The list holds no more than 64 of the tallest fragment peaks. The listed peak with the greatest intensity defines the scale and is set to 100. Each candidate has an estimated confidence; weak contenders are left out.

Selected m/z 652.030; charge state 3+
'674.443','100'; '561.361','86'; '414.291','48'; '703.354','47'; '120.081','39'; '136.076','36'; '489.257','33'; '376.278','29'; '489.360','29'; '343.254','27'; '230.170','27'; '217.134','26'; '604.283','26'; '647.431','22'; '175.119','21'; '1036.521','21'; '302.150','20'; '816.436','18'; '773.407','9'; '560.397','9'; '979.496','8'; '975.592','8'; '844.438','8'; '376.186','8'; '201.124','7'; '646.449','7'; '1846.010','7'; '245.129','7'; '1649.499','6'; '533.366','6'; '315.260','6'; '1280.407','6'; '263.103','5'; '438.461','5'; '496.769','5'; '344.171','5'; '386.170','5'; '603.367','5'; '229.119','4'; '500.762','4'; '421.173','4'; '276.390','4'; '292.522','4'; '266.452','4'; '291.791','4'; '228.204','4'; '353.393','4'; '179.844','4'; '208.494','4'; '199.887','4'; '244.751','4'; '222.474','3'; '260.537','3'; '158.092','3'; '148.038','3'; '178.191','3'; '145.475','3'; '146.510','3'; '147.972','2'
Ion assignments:
y1	175.119
y3	489.257
y3(2+)	245.129
y4	604.283
y5	703.354
y6	816.436
y7	979.496
y8	1036.521
b1	343.254
b2	414.291
b3	561.361
b4	674.443
b7	975.592
y1-NH3	158.092
y2-NH3	344.171
a1	315.260
a3	533.366
a4	646.449
int. PFG	302.150
immonium F	120.081
immonium Y	136.076
cleaved tag	230.170
Best hit: (tmt)-IAFLPFGYLVDQWR, confident, 99%
PTMs: a TMT 6/10/11-plex tag on the N-terminus | Monoisotopic mass: 1953.0715 Da | Source protein: Angiotensin-converting enzyme (ACE, P12821) | Organism: Homo sapiens

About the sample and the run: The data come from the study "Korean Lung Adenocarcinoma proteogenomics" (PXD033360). Organism of origin: Homo sapiens. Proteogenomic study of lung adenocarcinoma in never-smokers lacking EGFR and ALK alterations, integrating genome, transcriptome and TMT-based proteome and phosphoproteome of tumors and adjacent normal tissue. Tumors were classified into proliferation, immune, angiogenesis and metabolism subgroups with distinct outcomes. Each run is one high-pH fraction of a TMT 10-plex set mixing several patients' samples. Experimental condition: material: lung tissue; clinical group: never-smoker lung adenocarcinoma without EGFR or ALK alteration; extract: tryptic peptides, high-pH reversed-phase fraction, global proteome; fraction: 12. Protease: trypsin. These are HCD spectra acquired on Q Exactive.